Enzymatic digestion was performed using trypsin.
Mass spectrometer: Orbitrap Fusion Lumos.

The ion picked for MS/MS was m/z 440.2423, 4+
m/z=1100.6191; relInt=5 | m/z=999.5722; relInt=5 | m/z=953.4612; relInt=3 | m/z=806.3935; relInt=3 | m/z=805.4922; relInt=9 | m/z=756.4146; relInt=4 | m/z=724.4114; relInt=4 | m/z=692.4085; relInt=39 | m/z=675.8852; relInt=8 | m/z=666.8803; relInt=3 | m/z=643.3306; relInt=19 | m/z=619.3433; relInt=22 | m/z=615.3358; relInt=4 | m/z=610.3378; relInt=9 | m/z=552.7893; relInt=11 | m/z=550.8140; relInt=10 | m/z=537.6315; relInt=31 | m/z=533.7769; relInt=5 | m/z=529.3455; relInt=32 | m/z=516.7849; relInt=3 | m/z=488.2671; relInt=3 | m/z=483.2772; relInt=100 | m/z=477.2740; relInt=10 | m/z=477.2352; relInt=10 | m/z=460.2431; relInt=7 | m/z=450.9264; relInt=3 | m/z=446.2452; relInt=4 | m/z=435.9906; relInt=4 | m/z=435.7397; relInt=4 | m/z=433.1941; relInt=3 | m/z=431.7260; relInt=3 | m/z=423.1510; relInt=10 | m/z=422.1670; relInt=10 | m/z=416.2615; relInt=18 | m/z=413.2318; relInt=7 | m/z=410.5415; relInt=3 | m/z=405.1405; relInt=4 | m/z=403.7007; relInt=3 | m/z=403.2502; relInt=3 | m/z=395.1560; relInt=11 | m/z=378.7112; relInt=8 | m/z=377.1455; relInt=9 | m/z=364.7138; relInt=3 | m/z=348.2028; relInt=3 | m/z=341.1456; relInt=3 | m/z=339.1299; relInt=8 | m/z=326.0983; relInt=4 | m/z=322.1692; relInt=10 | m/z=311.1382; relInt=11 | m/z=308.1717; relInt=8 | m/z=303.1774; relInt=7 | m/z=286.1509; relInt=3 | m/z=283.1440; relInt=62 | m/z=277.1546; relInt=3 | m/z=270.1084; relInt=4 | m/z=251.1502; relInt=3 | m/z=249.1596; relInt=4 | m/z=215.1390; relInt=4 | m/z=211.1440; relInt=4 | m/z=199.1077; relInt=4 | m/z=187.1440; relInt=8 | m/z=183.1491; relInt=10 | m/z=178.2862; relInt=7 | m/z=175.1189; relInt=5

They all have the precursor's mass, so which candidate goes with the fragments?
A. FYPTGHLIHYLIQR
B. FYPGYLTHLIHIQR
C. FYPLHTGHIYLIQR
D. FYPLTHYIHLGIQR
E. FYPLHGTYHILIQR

C. The b and y ion matches total 13 for A, 9 for B, 22 for C, 13 for D and 15 for E.

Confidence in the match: near certain
Peak identities: 175.12 is y1; 183.15 is internal PL-CO; 211.14 is internal PL; 249.16 is internal IY-CO; 251.15 is internal LH; 277.15 is internal IY; 283.14 is a2; 286.15 is y2-NH3; 303.18 is y2; 308.17 is internal GHI; 311.14 is b2; 348.20 is internal PLH; 403.25 is y6(2+); 410.54 is b10(3+); 413.23 is y10(3+); 416.26 is y3; 433.19 is internal HTGH; 435.74 is parent-H2O(4+); 435.99 is parent-NH3(4+); 450.93 is y11(3+); 477.24 is b8(2+); 483.28 is y12(3+); 529.35 is y4; 533.78 is b9(2+); 537.63 is y13(3+); 550.81 is y9(2+); 610.34 is y10-H2O(2+); 619.34 is y10(2+); 643.33 is internal PLHTGH; 666.88 is y11-H2O(2+); 675.89 is y11(2+); 692.41 is y5; 724.41 is y12(2+); 805.49 is y6; 953.46 is b8; 999.57 is y8; 1100.62 is y9